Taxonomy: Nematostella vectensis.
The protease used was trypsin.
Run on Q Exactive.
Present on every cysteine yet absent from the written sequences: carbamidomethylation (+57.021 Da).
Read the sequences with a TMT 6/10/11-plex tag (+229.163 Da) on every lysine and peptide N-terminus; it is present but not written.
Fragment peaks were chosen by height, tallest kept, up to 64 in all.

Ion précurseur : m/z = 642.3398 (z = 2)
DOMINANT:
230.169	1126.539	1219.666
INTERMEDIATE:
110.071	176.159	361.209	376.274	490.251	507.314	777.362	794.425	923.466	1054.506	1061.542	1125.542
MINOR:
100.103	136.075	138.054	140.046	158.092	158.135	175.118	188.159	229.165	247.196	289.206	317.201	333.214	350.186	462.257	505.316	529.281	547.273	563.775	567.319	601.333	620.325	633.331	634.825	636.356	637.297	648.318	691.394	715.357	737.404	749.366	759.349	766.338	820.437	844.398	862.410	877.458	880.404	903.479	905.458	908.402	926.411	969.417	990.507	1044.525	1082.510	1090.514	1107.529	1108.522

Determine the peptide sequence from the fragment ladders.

The precursor sits at m/z 642.3398 with charge 2+, so the neutral mass is 1282.665 Da.

The y ions, taken from the C-terminus, build up from water plus a proton (19.018):
y1 376.274: +357.256 = K(+229.16)
y2 507.314: +131.040 = M
y3 636.356: +129.042 = E
y4 737.404: +101.048 = T
y5 794.425: +57.021 = G
y6 923.466: +129.041 = E
Interval from the last y ion to the full peptide (MH+): 360.21 = M with the terminal +229.16

b ions, from the N-terminus, starting at a proton (1.007):
b1 361.209: +360.202 = M with the terminal +229.16
b2 490.251: +129.042 = E
b3 547.273: +57.022 = G
b4 648.318: +101.045 = T
b5 777.362: +129.044 = E
b6 908.402: +131.040 = M
MH+ - H2O - last b ion: 357.26 = K(+229.16)

Match: MEGTEMK, calculated mass 1282.667 Da.

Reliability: 0.99
Assigned peaks:
tag ion	230.169
a1	333.214
b1	361.209
y1	376.274
a2	462.257
b2	490.251
y2	507.314
b3	547.273
a4	620.325
prec-H2O++	633.331
y3	636.356
b4	648.318
y4	737.404
a5	749.366
b5-H2O	759.349
b5	777.362
y5	794.425
a6	880.404
y6-H2O	905.458
b6	908.402
y6	923.466